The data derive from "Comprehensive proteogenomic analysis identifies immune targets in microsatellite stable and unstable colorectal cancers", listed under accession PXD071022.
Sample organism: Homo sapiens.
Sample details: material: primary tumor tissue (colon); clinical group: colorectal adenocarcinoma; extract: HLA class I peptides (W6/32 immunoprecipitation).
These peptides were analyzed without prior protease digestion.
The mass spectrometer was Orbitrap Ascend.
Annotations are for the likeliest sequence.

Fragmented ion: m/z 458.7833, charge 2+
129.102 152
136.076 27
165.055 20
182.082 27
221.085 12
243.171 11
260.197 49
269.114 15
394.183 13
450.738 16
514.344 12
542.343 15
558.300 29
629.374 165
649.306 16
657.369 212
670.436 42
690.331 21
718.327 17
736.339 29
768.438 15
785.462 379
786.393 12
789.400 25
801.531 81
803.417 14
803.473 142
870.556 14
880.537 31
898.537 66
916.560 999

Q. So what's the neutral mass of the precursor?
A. The value is 915.552 Da, the product of (m/z − 1.00728) and 2.

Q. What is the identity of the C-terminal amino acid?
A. L/I, leucine or isoleucine.

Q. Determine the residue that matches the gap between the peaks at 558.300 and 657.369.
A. The gap equals 99.069 and corresponds to valine (V), which has a residue mass of 99.068.

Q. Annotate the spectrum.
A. y2 (260.20), y7 (801.53), b5 (558.30), b6 (657.37), b7 (785.46), y2-17 (243.17), b7-17 (768.44), a6 (629.37), precursor (916.56)

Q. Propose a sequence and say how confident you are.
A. DRKTGVKL
Match probability: 85%
Other contenders: DGKTRVKL (prob. 10%)

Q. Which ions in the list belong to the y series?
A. y2 and y7.